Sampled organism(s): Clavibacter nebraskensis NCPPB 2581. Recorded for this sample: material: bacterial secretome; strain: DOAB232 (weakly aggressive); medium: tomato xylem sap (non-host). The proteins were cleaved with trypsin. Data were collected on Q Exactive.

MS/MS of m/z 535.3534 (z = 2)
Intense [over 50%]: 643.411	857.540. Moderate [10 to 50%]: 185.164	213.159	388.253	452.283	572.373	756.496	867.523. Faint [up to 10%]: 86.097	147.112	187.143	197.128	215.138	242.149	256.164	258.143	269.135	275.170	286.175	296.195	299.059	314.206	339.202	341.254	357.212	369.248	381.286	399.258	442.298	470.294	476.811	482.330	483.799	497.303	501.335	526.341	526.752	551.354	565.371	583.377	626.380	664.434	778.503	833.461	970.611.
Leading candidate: VLTLAALIQK
How sure: very strong
Modifications: none; Share of listed intensity explained: 83%; Cleavages seen: 8 of 9; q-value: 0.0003; Protein match: Endolytic murein transglycosylase (mltG, A0AAI8ZI32); Location: 286-295; Order taken from the database: V1-L2
Peak labels:
* 857.54 = y8
* 643.41 = y6
* 756.50 = y7
* 572.37 = y5
* 185.16 = a2
* 388.25 = y3
* 213.16 = b2
* 501.34 = y4
* 314.21 = b3
* 369.25 = int(LAAL)
* 187.14 = int(LT-CO)
* 296.20 = b3-H2O
* 275.17 = y2
* 256.16 = int(LAA)
* 258.14 = y2-NH3
* 86.10 = immonium L/I
* 476.81 = y9-H2O++
* 357.21 = int(TLAA)
* 215.14 = int(LT)
* 526.34 = precursor-H2O++
* 286.18 = int(TLA)
* 399.26 = int(LTLA)
* 626.38 = y6-NH3
* 664.43 = b7-H2O
* 551.35 = b6-H2O
* 242.15 = int(IQ)
* 147.11 = y1
* 197.13 = int(LT-H2O)